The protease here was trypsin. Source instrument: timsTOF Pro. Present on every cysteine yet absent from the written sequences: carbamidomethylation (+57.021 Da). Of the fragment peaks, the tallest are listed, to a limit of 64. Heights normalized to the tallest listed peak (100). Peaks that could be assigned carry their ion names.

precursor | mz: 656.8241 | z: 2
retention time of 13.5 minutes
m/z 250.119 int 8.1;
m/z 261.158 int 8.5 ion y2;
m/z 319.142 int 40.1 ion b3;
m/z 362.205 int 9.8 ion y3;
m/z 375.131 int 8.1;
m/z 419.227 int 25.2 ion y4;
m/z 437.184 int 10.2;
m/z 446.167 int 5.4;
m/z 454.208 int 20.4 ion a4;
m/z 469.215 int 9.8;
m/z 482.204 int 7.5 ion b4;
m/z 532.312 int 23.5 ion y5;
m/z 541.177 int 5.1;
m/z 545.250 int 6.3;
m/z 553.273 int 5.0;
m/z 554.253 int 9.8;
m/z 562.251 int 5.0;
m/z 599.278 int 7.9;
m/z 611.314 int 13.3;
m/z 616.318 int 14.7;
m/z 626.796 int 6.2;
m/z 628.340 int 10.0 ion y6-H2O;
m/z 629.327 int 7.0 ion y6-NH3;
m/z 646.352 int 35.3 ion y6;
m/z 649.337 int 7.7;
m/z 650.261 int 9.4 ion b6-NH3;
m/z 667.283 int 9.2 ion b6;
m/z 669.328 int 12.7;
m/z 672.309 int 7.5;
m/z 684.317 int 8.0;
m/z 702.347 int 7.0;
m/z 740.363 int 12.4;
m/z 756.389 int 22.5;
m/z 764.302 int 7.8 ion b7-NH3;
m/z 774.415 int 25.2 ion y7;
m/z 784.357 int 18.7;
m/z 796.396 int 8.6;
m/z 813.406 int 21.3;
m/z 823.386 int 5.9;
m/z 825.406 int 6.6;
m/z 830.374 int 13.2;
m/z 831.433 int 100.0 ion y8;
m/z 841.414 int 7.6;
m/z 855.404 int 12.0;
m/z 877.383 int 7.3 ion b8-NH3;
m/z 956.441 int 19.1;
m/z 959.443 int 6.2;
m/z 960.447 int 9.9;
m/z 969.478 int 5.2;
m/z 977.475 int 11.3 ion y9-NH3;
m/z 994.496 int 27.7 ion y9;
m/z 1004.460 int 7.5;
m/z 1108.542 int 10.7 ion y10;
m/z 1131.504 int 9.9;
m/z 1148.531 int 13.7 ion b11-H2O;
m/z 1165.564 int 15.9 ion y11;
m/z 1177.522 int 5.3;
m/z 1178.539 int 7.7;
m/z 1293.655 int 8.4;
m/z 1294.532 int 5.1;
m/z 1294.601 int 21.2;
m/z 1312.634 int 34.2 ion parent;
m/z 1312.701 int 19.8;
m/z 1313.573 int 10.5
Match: FGNYGQNLGTNK
Confidence: very high
Modifications: none; Monoisotopic mass: 1311.6208 Da; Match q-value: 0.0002; Source protein: Rhoptry neck protein 2 (PBANKA_1315700, A0A509APP0); Residues: 298-309; Organism: Plasmodium berghei; Measured neutral mass: 1311.634 Da; Order not shown by the fragments: N11-K12